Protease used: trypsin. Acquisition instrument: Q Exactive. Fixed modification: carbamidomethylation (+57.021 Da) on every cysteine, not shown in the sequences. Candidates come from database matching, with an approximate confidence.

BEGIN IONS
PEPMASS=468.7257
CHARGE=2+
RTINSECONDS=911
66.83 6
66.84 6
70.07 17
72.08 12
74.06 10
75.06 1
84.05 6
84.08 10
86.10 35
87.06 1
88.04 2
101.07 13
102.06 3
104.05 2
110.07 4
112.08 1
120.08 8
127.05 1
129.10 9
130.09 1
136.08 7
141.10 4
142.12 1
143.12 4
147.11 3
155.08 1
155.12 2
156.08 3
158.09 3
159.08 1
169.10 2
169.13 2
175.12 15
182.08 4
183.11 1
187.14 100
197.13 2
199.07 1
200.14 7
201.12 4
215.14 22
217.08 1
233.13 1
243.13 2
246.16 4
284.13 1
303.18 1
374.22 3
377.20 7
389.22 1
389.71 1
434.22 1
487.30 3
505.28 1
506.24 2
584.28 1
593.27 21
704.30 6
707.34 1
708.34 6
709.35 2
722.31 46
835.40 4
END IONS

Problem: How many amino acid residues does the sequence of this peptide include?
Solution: The peptide has 8 residues.

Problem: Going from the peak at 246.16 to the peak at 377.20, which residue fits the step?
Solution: The gap equals 131.04 and corresponds to methionine (M), which has a residue mass of 131.04.

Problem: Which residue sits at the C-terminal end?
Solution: The residue is arginine (R).

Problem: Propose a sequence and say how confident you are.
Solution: TLESEMAR
Probability correct: 99%

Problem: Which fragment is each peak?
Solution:
175.12	y1
246.16	y2
377.20	y3
506.24	y4
593.27	y5
722.31	y6
835.40	y7
215.14	b2
158.09	y1-NH3
704.30	y6-H2O
197.13	b2-H2O
74.06	a1
187.14	a2
199.07	internal ES-H2O
217.08	internal ES
243.13	internal LE
84.05	imm E-H2O
86.10	imm L/I
102.06	imm E
104.05	imm M